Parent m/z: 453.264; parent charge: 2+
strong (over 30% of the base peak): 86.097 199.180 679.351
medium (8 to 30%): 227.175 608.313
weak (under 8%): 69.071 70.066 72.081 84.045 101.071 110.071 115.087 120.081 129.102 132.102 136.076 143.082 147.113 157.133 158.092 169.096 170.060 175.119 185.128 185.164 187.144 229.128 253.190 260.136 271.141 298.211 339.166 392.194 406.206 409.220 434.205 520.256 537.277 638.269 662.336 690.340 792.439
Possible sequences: {"ILAAQYAR": "99%"}
PTMs: none
Formula: C41H68N12O11
Intensity explained: 91%
Annotation: immonium Q-NH3 at 84.045; immonium L/I at 86.097; immonium Q at 101.071; internal-AA-CO at 115.087; immonium Y at 136.076; internal-AA at 143.082; internal-LA-CO at 157.133; y1-NH3 at 158.092; y1 at 175.119; internal-LA at 185.128; a2 at 199.180; b2 at 227.175; y2-NH3 at 229.128; internal-AAQ at 271.141; b3 at 298.211; y3-NH3 at 392.194; y3 at 409.220; internal-AAQY at 434.205; y4-NH3 at 520.256; y4 at 537.277; y5 at 608.313; y6 at 679.351; y7 at 792.439

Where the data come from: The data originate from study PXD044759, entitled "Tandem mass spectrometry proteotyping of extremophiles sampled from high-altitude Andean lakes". Experimental condition: organism: unclassified Chromatiaceae bacterium; strain: isolate SS13; material: cells. Protein cleavage by trypsin. Instrument for these spectra: Q Exactive HF.